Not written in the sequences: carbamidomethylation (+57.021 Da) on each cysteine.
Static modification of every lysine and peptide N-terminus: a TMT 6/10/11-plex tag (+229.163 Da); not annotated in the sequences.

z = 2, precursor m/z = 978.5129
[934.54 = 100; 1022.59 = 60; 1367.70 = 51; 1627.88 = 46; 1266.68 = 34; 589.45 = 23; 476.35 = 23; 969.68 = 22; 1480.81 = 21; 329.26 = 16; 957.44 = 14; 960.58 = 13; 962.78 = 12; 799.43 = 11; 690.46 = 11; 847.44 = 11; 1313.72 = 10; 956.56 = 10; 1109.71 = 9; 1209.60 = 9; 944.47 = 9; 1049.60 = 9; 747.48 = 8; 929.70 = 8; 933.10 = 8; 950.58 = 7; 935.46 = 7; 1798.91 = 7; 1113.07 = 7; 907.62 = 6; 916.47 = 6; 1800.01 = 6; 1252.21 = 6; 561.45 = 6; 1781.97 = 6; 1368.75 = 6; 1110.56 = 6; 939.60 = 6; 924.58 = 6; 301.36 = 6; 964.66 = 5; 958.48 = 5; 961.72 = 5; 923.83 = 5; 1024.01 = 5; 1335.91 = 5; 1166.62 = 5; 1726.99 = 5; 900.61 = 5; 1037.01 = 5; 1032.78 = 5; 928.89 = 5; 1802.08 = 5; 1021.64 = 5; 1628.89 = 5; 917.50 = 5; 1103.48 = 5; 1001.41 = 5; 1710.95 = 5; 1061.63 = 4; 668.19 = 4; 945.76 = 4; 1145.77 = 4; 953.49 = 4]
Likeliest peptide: VFITGCDSGFGNLLAR
Match confidence: secure
Alternative assignments: none
Precursor error: -1.3 ppm; Bond coverage: 12 of 15; Precursor neutral mass: 1955.011 Da; Peptide ends: one end was not made by the enzyme
Interpreted peaks: [(847.44, "y8"), (934.54, "y9"), (1049.60, "y10"), (1209.60, "y11"), (1266.68, "y12"), (1367.70, "y13"), (1480.81, "y14"), (1627.88, "y15"), (329.26, "b1"), (476.35, "b2"), (589.45, "b3"), (690.46, "b4"), (747.48, "b5"), (907.62, "b6"), (1022.59, "b7"), (1109.71, "b8"), (1166.62, "b9"), (1313.72, "b10"), (1710.95, "b14"), (1781.97, "b15"), (916.47, "y9-H2O"), (301.36, "a1"), (561.45, "a3"), (969.68, "precursor-H2O^2"), (935.46, "y9 isotope"), (1110.56, "b8 isotope"), (1368.75, "y13 isotope"), (1628.89, "y15 isotope")]

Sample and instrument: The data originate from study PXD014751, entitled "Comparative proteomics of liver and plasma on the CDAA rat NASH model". Sample organism: Rattus norvegicus. Experimental condition: strain: Han Wistar (RjHan:WI); time: 12 weeks on diet; diet: CDAA and CSAA animals mixed in one TMT plex. Enzyme: trypsin. Precursors were fragmented using CID; instrument: Orbitrap Fusion Lumos. Fragments were measured at unit resolution, so match them within 0.5 m/z.